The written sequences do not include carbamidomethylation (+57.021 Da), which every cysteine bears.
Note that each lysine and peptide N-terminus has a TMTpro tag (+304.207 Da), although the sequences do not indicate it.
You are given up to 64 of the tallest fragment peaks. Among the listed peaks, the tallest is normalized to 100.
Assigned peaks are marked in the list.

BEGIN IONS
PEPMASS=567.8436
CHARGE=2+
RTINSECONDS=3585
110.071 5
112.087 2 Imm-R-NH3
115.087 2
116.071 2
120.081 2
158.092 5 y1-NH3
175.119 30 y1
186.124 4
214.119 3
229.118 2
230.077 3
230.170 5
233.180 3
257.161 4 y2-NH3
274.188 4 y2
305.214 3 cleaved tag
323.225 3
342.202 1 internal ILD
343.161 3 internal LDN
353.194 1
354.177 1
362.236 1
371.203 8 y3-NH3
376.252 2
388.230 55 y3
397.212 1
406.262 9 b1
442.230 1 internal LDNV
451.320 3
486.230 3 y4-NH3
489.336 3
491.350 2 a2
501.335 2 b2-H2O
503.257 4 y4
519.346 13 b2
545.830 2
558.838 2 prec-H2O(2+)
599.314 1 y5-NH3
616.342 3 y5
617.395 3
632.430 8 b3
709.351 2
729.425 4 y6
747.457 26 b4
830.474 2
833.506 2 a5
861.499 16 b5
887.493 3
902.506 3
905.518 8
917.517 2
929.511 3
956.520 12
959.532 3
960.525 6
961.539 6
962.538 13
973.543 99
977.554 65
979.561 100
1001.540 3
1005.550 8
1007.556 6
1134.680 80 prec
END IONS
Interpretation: TILDNVR (prob. 99%)
Elemental formula: C43[13C]7H88N12[15N]2O15; Theoretical neutral mass: 1133.6729 Da; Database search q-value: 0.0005; Protein: Secernin 3 (Scrn3, A0A0G2K189); Position in protein: 367-373

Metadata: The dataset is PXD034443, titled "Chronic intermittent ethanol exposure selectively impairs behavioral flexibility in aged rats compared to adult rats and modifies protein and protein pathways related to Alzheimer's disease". Sample from Rattus norvegicus. Experimental condition: material: hippocampus; time: young adult (8 weeks old at start); tmt mix: ethanol gavage and water gavage rats; fraction: 4. Proteolytic enzyme: trypsin. The spectra were recorded on Q Exactive HF.